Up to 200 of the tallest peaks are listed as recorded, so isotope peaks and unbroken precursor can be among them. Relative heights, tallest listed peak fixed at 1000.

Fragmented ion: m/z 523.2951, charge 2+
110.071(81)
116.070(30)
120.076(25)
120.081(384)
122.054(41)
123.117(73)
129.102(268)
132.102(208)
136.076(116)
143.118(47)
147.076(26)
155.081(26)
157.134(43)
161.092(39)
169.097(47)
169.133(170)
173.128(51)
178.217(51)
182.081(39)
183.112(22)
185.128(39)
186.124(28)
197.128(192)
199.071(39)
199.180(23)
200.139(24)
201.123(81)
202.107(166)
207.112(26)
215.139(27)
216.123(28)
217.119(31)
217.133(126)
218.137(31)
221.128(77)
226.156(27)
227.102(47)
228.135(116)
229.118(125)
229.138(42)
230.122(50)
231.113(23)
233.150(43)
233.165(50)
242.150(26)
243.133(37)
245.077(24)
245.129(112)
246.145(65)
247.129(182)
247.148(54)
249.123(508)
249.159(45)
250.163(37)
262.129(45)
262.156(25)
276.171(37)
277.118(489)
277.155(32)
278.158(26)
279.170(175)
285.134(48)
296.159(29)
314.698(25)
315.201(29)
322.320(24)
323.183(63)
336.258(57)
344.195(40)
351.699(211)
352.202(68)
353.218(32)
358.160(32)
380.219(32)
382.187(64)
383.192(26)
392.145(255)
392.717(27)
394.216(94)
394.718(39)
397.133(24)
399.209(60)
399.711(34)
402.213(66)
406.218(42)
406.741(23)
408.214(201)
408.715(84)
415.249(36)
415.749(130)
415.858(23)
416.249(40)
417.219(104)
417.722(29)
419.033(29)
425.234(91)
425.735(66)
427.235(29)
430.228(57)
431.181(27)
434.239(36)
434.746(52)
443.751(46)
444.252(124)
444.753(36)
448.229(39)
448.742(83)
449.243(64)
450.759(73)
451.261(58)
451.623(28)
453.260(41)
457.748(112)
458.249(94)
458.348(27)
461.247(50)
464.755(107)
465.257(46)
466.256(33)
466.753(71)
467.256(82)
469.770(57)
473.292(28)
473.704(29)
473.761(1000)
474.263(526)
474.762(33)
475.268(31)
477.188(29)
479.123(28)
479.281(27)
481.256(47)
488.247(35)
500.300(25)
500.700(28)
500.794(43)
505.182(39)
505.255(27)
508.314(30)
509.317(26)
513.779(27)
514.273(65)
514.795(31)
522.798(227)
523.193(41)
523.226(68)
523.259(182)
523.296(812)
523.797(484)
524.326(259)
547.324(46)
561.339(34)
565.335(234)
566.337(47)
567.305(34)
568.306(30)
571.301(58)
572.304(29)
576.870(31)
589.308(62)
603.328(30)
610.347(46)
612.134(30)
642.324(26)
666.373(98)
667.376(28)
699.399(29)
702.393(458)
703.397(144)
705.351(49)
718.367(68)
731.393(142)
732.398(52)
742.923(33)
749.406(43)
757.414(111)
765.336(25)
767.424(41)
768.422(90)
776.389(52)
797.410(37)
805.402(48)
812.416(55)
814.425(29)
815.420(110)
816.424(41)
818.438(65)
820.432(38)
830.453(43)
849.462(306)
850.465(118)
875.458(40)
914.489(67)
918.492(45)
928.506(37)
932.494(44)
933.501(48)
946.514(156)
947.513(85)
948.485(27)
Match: VPFHGKTFI
Conf.: 0.99
Modifications: none | Formula: C52H76N12O11 | Calculated monoisotopic mass: 1044.5757 Da | Precursor error: -0.0 ppm | Matched intensity: 50% | Bond coverage: 8 of 8 | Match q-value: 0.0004 | From protein: StAR-related lipid transfer protein 3 (STARD3, Q14849) | Location: 276-284 | Organism: Homo sapiens | Stretches of unproven order: none
Peak identities: Imm-H at 110.071, Imm-F at 120.081, y1 at 132.102, a2 at 169.133, int. GK at 186.124, b2 at 197.128, int. PF-CO at 217.133, int. PF-CO M+1 at 218.137, int. TF-CO at 221.128, int. TF-H2O at 231.113, int. PF at 245.129, y4-NH3^2+ at 246.145, int. TF at 249.123, y2 at 279.170, int. FH at 285.134, int. HGK at 323.183, b3 at 344.195, y6^2+ at 351.699, y6^2+ M+1 at 352.202, y3 at 380.219, int. PFH at 382.187, int. PFH M+1 at 383.192, y7^2+ at 425.234, y7^2+ M+1 at 425.735, int. GKTF at 434.239, b8-H2O^2+ at 448.742, b8-H2O^2+ M+1 at 449.243, a4 at 453.260, b8^2+ at 457.748, b8^2+ M+1 at 458.249, y8-H2O^2+ at 464.755, y8-H2O^2+ M+1 at 465.257, y8^2+ at 473.761, y8^2+ M+1 at 474.263, y8^2+ M+2 at 474.762, y8^2+ M+3 at 475.268, b4 at 481.256, y4 at 508.314, prec^2+ at 523.296, prec^2+ M+1 at 523.797, y5-H2O at 547.324, y5 at 565.335, y5 M+1 at 566.337, int. PFHGK at 567.305, b6 at 666.373, b6 M+1 at 667.376, y6 at 702.393, y6 M+1 at 703.397, b7-H2O at 749.406, b7 at 767.424, y7 at 849.462, y7 M+1 at 850.465, b8 at 914.489, y8-H2O at 928.506, y8 at 946.514, y8 M+1 at 947.513

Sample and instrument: Organism of origin: Homo sapiens. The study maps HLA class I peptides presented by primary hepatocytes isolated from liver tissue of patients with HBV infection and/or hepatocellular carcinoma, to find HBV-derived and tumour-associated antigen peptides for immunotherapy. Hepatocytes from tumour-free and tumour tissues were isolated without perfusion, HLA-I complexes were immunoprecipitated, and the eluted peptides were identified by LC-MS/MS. Experimental condition: extract: HLA-I bound peptides (immunoprecipitation). These peptides were analyzed without prior protease digestion. The spectra come from Orbitrap Fusion Lumos, and fragmentation was by HCD.